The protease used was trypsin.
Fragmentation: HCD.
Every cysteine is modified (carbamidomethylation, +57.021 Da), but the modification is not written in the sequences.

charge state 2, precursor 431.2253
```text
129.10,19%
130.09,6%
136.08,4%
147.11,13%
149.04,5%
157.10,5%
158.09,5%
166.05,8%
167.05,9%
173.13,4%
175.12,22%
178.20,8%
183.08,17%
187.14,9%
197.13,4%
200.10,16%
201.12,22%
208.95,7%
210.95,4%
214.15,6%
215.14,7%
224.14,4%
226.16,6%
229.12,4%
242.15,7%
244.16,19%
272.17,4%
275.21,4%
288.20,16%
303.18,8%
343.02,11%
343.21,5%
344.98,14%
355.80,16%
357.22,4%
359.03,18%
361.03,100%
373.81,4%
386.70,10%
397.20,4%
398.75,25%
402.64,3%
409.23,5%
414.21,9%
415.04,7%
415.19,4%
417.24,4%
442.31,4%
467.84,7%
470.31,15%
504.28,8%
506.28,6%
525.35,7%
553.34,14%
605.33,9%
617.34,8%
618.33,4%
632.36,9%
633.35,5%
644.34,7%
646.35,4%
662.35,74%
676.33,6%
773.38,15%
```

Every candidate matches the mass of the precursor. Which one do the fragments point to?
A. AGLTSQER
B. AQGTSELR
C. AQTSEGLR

Candidate B.

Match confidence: almost certain, 99%
Peak identities: [(158.09, "y1-NH3"), (175.12, "y1"), (183.08, "b2-NH3"), (200.10, "b2"), (288.20, "y2"), (386.70, "y7-H2O++"), (417.24, "y3"), (504.28, "y4"), (605.33, "y5"), (644.34, "y6-H2O"), (662.35, "y6"), (773.38, "y7-NH3")]